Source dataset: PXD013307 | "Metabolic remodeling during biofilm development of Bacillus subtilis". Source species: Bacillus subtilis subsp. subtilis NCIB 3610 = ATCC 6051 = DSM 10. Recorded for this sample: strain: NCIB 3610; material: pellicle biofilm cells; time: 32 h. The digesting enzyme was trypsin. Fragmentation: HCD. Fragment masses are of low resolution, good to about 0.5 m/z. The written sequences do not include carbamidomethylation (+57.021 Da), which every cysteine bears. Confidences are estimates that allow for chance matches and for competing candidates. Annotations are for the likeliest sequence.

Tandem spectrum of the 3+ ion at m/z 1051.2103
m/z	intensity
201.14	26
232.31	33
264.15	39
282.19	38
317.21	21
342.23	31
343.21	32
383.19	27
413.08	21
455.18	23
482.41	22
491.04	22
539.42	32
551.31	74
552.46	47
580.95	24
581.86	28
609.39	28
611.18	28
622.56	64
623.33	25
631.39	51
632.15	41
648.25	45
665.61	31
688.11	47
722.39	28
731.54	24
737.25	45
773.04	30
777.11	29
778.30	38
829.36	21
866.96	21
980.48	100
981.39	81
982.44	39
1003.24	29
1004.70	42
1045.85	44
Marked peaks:
| m/z | ion |
|---|---|
| 232.31 | y(2) +GR |
| 648.25 | y(5) +WTE |
| 777.11 | y(6) +E |
| 1003.24 | y(8) +LI |
| 551.31 | b(5) |
| 980.48 | b(9) |
| 491.04 | b(9)^2 |
| 539.42 | b(10)^2 +P |
| 731.54 | b(14)-18^2 |
Possible sequences:
#1 RPAILPMSNPTTLSEAKPEDLIEWTEGR 0.90
Chemical formula: C138H223N37O45S
Calculated monoisotopic mass: 3150.6019 Da
Explained intensity: 26%
Bond coverage: 7 of 27
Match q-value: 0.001
Neutral mass: 3150.609 Da
Residues the ladder does not order: R1-L5, P6-N9, T11-D20, W24-E26, G27-R28